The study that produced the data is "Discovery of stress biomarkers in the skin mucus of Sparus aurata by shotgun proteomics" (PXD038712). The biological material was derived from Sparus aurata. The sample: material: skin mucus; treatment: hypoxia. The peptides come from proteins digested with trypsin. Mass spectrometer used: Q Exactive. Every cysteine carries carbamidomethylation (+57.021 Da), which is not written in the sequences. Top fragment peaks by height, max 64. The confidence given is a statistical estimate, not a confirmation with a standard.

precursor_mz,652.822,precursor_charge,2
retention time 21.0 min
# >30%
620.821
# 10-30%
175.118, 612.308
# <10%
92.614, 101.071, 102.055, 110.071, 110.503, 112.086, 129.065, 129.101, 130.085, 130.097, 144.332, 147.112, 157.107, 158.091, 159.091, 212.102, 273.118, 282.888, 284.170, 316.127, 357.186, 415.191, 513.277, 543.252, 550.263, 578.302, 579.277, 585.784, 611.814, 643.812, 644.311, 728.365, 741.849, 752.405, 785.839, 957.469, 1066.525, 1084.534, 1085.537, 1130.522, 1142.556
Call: RAEAM[Oxidation]LQQADR
Confidence: 60%
Neutral mass: 1303.629 Da
Identified fragments: 101.071 Q immonium; 102.055 E immonium; 112.086 R-NH3 immonium; 157.107 y(1)-H2O; 158.091 y(1)-NH3; 175.118 y(1); 273.118 y(2)-NH3; 357.186 b(3); 620.821 parent-CH4SO++; 643.812 parent-H2O++; 644.311 parent-NH3++; 752.405 b(7)-CH4SO; 1066.525 b(10)-CH4SO; 1084.534 y(10)-CH4SO; 1085.537 y(10)-CH4SO 13C; 1130.522 b(10)